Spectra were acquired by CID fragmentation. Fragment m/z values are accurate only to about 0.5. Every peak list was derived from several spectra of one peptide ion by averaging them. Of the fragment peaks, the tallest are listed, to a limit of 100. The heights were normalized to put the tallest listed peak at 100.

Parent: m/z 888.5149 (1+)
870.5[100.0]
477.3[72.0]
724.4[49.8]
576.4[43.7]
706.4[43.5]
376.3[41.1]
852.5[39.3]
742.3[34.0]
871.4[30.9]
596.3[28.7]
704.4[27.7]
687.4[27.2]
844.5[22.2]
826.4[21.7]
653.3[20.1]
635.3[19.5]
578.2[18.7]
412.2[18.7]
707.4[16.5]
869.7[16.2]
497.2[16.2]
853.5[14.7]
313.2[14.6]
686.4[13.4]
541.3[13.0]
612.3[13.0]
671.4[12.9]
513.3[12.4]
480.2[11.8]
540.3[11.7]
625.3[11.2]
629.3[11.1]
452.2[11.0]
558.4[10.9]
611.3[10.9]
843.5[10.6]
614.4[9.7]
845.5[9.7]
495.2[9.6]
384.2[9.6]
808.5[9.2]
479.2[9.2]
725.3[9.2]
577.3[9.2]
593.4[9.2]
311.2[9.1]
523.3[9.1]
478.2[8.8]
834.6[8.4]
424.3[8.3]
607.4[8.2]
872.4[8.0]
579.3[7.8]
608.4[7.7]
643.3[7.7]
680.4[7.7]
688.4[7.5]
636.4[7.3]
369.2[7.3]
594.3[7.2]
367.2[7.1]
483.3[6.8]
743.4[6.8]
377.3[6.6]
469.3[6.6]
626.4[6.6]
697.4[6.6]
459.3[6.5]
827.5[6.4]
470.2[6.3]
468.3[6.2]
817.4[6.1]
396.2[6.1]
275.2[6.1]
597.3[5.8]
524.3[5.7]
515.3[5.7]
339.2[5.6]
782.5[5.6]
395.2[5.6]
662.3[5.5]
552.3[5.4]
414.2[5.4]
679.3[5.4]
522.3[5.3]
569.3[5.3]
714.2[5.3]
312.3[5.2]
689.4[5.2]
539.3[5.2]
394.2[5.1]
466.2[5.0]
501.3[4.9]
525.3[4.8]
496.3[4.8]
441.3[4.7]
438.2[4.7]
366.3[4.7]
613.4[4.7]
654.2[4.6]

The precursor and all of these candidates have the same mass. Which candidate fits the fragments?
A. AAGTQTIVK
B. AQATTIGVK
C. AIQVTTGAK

The answer is C.

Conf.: 99%
Assignments:
- precursor-H2O+, 870.5
- y5+, 477.3
- b8-H2O+, 724.4
- y6+, 576.4
- y4+, 376.3
- b8+, 742.3
- b6-H2O+, 596.3
- y7+, 704.4
- b7-H2O+, 653.3
- b4+, 412.2
- b3+, 313.2
- y7-H2O+, 686.4
- b7+, 671.4
- b5+, 513.3
- y6-H2O+, 558.4
- b6+, 614.4
- b5-H2O+, 495.2
- a4+, 384.2
- b8-H2O+ isotope, 725.3
- y6+ isotope, 577.3
- y5+ isotope, 478.2
- b8+ isotope, 743.4
- y4+ isotope, 377.3
- b6-H2O+ isotope, 597.3
- b7-H2O+ isotope, 654.2